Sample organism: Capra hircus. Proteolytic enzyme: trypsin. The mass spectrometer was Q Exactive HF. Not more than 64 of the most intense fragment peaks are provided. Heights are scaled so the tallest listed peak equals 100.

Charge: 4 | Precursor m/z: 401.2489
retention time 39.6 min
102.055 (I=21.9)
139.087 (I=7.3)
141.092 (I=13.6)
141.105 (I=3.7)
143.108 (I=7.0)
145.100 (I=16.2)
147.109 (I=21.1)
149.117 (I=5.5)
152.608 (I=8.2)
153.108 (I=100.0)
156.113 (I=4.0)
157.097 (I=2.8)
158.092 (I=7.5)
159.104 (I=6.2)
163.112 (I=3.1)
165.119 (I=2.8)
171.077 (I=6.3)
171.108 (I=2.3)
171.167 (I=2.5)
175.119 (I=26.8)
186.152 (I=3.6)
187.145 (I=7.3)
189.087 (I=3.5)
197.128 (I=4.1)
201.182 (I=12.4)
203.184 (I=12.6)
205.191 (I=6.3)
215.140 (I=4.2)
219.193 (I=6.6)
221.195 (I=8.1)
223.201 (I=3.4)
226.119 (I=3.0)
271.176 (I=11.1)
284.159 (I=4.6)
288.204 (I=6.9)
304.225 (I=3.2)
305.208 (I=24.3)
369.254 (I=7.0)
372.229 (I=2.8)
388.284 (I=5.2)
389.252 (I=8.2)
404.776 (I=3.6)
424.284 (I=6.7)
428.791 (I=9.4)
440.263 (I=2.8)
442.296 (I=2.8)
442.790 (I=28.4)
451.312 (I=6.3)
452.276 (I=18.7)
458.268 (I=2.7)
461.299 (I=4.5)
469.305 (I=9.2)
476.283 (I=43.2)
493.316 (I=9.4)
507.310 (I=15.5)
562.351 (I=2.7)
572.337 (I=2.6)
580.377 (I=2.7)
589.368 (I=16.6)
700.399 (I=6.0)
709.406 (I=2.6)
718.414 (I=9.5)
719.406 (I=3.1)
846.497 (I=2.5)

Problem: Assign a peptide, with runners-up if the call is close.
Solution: [iTRAQ8plex]-FK[iTRAQ8plex]ELSTLR 0.99

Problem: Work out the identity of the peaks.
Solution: y4 476.283, b2 2+ 442.790, y1 175.119, immonium E 102.055, b1 452.276, y5 589.368, b3 2+ 507.310, y2-NH3 271.176, y6 718.414, y3 389.252, y1-NH3 158.092, y2 288.204, a1 424.284, y6-H2O 700.399, y3-NH3 372.229, y4-H2O 458.268, y5-NH3 572.337

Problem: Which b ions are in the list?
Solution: b1, b2 and b3.